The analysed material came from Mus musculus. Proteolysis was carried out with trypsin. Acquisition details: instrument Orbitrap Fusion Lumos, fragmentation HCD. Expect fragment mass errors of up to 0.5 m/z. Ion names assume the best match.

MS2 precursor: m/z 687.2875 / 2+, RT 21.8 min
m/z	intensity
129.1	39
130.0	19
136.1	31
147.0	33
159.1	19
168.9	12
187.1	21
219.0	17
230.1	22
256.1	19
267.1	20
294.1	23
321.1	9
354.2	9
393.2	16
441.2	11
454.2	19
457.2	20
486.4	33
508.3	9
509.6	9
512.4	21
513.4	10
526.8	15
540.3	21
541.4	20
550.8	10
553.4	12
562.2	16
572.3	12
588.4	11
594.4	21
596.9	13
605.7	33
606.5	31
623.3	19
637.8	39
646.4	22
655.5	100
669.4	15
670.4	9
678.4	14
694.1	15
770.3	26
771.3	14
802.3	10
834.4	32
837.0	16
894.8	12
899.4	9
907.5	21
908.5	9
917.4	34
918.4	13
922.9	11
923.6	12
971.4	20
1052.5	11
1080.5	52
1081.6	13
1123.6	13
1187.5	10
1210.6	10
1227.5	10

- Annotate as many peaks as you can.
  y1 +K	147.0
y2 +M(ox)	294.1
y3 +Y	457.2
y4 +D	572.3
y6 +FD	834.4
y7 +H	971.4
y7^2	486.4
y8^2 +E	550.8
y9 +S	1187.5
y9^2	594.4
y10^2 +S	637.8
b2 +VS	187.1
b5 +SEH	540.3
b7 +FD	802.3
b8 +D	917.4
b9 +Y	1080.5
b10 +M(ox)	1227.5
y1-H2O	129.1
b3-H2O	256.1
b8-H2O	899.4
a2	159.1
parent-H2O^2	678.4
Imm-Y	136.1
b8 isotope	918.4
b9 isotope	1081.6

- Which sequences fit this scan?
  1) VSSEHFDDYM(ox)K, probability 0.99

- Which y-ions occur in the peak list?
  y1, y2, y3, y4, y6, y7, y8, y9 and y10.

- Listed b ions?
  b2, b5, b7, b8, b9 and b10.

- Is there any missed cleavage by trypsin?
  There are none.